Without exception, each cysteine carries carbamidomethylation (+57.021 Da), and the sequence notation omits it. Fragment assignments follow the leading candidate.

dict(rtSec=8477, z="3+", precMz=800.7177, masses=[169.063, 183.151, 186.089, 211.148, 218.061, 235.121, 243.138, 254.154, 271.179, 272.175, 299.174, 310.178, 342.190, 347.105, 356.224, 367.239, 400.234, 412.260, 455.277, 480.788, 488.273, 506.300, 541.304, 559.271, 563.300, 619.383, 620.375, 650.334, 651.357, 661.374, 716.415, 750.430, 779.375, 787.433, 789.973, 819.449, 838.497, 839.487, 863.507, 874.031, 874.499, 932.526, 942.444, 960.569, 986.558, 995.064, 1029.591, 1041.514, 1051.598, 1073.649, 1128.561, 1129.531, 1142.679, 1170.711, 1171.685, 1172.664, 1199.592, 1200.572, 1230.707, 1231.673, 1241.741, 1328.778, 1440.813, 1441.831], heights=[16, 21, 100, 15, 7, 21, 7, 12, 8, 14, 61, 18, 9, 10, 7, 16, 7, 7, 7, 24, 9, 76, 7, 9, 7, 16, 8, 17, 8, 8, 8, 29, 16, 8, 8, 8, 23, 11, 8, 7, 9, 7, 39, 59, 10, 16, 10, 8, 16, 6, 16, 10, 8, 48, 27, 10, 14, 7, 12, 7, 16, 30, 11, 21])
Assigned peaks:
- y2, 272.175
- y3, 400.234
- y4, 563.300
- y5, 650.334
- y6, 779.375
- y7, 942.444
- y8, 1041.514
- y10, 1199.592
- b2, 218.061
- b3, 347.105
- precursor++, 1200.572
Possible peptides: {"GCELVDLADEVASVYQ(+0.98)SYQPR": "90%"}
Calculated monoisotopic mass: 2399.0951 Da
Precursor error: +15.1 ppm
Matched intensity: 13%
Backbone bonds with an ion: 10 of 20
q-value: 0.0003
From protein: Mitochondrial antiviral-signaling protein (MAVS, Q7Z434)
Residues: 78-98
Species: Homo sapiens
Measured neutral mass: 2399.131 Da
Order not fixed by the main ion series: G1-C2, L4-V11, A12-S13, P20-R21

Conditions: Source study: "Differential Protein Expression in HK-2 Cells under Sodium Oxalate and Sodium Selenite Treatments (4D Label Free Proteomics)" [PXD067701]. The sample derives from Homo sapiens. Sample details: strain: HK-2; material: cells. The protease here was trypsin. Fragmentation by HCD; spectra measured on Q Exactive.